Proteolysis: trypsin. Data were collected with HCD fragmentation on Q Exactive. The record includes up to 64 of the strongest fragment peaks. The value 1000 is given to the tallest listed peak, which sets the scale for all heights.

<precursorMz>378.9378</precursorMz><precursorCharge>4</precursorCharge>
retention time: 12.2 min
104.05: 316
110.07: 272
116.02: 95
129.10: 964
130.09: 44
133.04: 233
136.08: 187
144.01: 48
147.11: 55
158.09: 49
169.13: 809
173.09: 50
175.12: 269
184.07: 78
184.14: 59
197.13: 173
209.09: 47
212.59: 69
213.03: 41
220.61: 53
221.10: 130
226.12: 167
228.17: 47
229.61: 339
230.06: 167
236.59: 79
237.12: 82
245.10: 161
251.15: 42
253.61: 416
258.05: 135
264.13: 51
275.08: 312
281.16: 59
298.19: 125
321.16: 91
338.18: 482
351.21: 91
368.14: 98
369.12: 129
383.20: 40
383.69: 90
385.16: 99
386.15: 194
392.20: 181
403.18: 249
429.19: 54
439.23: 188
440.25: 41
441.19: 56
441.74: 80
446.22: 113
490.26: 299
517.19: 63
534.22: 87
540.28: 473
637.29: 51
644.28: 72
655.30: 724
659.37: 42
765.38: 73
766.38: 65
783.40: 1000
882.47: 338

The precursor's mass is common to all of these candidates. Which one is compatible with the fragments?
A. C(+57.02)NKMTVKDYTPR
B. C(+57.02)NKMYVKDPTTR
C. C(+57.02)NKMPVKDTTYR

C(+57.02)NKMPVKDTTYR, candidate C.

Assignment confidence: 0.99
Peak assignments: 104.05 immonium M, 133.04 a1, 136.08 immonium Y, 158.09 y1-17, 169.13 internal PV-28, 175.12 y1, 197.13 internal PV, 228.17 internal VK, 258.05 b2-17, 275.08 b2, 321.16 y2-17, 338.18 y2, 383.20 y6-18^2, 383.69 y6-17^2, 385.16 b3-18, 386.15 b3-17, 392.20 y6^2, 403.18 b3, 439.23 y3, 441.74 y7^2, 490.26 y8^2, 517.19 b4-17, 534.22 b4, 540.28 y4, 637.29 y5-18, 655.30 y5, 765.38 y6-18, 766.38 y6-17, 783.40 y6, 882.47 y7